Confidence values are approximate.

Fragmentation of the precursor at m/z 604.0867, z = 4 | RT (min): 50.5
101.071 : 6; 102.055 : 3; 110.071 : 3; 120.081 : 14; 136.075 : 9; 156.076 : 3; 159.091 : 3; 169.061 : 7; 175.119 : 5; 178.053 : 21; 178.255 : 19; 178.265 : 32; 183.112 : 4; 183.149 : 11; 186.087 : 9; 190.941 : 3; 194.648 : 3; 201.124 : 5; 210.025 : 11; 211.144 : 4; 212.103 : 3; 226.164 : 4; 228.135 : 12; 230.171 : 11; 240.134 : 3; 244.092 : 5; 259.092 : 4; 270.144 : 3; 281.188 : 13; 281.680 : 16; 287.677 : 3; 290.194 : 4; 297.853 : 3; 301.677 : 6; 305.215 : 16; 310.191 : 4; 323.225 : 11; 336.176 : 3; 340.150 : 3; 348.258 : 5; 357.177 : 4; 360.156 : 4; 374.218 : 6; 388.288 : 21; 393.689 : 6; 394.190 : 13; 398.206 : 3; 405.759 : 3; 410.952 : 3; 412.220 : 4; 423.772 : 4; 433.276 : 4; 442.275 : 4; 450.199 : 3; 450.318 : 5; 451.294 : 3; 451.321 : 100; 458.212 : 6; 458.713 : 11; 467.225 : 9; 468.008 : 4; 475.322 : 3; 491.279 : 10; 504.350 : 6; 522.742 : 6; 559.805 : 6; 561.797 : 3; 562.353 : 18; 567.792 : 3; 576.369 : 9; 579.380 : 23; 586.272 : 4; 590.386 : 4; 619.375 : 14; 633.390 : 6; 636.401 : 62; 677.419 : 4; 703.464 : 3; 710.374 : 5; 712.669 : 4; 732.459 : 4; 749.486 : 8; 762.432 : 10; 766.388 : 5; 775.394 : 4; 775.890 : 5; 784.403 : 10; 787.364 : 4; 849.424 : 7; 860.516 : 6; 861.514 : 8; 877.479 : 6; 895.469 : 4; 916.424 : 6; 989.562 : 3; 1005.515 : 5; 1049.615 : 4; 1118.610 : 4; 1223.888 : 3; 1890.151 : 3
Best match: LNEAK[+304.2071]EEFTSGGPLGQK[+304.2071]
Match confidence: very strong
Elemental formula: C94[13C]14H175N23[15N]4O34
Precursor error: +1.3 ppm
Bonds covered: 10 of 16
Protein: Platelet-activating factor acetylhydrolase IB subunit beta (Pafah1b1, P63005)
Order taken from the database: L1-N2, A4-K5, F8-G12
Annotated peaks: 101.071 Imm-Q | 102.055 Imm-E | 120.081 Imm-F | 183.149 internal PL-CO | 186.087 internal GQ | 211.144 internal PL | 212.103 internal GGP | 226.164 y1 2+ | 228.135 b2 | 244.092 internal NE | 259.092 internal EE | 281.680 y2-NH3 2+ | 290.194 y2 2+ | 305.215 intact tag | 310.191 y3-NH3 2+ | 340.150 b3-NH3 | 357.177 b3 | 423.772 y5 2+ | 451.321 y1 | 504.350 internal AK[+304.2071] | 559.805 b7 2+ | 562.353 y2-NH3 | 579.380 y2 | 619.375 y3-NH3 | 633.390 internal EAK[+304.2071] | 636.401 y3 | 732.459 y4-NH3 | 749.486 y4 | 762.432 internal EAK[+304.2071]E | 775.394 b12-H2O 2+ | 775.890 b12-NH3 2+ | 784.403 b12 2+ | 860.516 b5 | 989.562 b6 | 1118.610 b7

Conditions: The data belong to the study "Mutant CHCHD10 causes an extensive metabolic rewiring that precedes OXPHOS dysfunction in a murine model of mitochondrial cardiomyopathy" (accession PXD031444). The sample was taken from Mus musculus. Enzymatic digestion was performed using trypsin. Mass spectrometer: Orbitrap Fusion Lumos. Fragmentation method: HCD.